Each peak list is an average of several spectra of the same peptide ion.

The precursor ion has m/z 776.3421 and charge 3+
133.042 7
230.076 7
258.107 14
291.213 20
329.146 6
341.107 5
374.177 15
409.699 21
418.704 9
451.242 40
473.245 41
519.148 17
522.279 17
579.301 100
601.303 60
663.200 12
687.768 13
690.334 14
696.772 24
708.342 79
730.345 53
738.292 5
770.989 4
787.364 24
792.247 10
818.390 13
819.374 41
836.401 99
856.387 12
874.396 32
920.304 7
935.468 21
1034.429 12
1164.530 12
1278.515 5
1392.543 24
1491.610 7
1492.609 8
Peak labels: {"Imm-C(cam)": 133.042, "ND internal": 230.076, "QE internal": 258.107, "y1": 291.213, "NDV internal": 329.146, "b2": 374.177, "y6-H2O^2+": 409.699, "y6^2+": 418.704, "y2": 451.242, "b3": 473.245, "C(cam)END internal": 519.148, "y3": 522.279, "y4": 579.301, "b4": 601.303, "y5-H2O": 690.334, "y5": 708.342, "b5": 730.345, "b6": 787.364, "y6-H2O": 818.390, "y6-NH3": 819.374, "y6": 836.401, "b7-H2O": 856.387, "b7": 874.396, "y7": 935.468, "b8": 1034.429, "y9": 1164.530, "b11": 1392.543, "b12": 1491.610, "b12 M+1": 1492.609}
Candidates:
#1 (itraq4)-NDVQEGSC(cam)ENDVQEGAC(cam)K(itraq4) 99%
Modified residues: an iTRAQ 4-plex tag on the N-terminus, carbamidomethylation on C8, carbamidomethylation on C17 and an iTRAQ 4-plex tag on K18; Elemental formula: C85[13C]6H147N27[15N]2O38S2; Calculated mass: 2326.0045 Da; Share of listed intensity explained: 91%; Residues whose order the peaks leave open: N1-D2, N10-D11

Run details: In terms of species, the sample is from Plasmodium falciparum. Precursors were fragmented using HCD.